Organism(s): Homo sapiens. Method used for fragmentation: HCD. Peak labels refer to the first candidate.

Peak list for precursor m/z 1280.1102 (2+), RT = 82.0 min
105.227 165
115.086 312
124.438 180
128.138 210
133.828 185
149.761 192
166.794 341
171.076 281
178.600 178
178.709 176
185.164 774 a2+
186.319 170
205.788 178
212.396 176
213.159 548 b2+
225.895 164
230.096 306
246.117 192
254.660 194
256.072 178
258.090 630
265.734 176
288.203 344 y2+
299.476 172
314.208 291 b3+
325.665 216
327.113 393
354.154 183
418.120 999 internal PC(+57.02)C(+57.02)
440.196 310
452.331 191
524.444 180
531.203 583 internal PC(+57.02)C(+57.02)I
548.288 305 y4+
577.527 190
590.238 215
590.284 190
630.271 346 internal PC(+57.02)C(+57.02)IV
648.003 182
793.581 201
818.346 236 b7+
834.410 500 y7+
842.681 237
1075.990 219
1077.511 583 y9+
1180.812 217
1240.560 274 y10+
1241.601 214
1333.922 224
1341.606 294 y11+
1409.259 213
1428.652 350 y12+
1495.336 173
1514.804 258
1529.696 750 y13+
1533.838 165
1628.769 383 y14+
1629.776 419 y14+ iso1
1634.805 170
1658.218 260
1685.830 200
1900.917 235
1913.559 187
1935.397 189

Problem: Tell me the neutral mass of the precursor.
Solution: In daltons, 2558.206, from (m/z − 1.00728) × 2.

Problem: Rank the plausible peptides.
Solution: LVTSPC(+57.02)C(+57.02)IVTSTYGWTANMERI
How sure: 99%

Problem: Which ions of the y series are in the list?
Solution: y2, y4, y7, y9, y10, y11, y12, y13 and y14.

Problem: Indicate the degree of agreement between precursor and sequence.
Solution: Using the theoretical m/z of 1280.1057, one obtains an error of +3.6 ppm.

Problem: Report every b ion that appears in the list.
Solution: b2, b3 and b7.

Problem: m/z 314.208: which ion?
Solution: The ion at m/z 314.208 is b3+, corresponding to the first 3 residues (LVT), charge 1+.